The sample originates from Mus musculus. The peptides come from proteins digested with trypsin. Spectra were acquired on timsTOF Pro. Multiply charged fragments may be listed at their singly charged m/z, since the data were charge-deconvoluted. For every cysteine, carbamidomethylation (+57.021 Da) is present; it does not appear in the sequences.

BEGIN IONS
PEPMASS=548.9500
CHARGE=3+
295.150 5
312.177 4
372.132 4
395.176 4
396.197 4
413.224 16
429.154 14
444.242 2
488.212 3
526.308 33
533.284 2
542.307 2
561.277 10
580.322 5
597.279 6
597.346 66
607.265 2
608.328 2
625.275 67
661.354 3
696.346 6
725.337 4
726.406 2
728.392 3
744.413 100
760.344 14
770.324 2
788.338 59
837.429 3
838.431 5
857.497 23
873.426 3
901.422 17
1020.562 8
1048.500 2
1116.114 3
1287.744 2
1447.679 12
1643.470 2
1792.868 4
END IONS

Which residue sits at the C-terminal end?
R, that is, arginine.

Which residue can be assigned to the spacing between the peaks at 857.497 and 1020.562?
Measured gap 163.065 versus residue mass 163.063: a match to tyrosine (Y).

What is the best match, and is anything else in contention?
HM(ox)SGPVYIFAITHR
Assignment confidence: 0.99

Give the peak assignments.
y_2 (312.177), y_3 (413.224), y_4 (526.308), y_5 (597.346), y_6 (744.413), y_7 (857.497), y_8 (1020.562), b_3 (372.132), b_4 (429.154), b_6 (625.275), b_7 (788.338), b_8 (901.422), y_2-NH3 (295.150), y_3-NH3 (396.197), y_5-NH3 (580.322), y_6-H2O (726.406), b_6-CH4SO (561.277), b_6-H2O (607.265), b_7-H2O (770.324), b_8-CH4SO (837.429), a_6 (597.279), a_7 (760.344), a_8 (873.426)

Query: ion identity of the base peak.
The peak at m/z 744.413 is assigned to y_6, which represents the last 6 residues (FAITHR), charge 1+.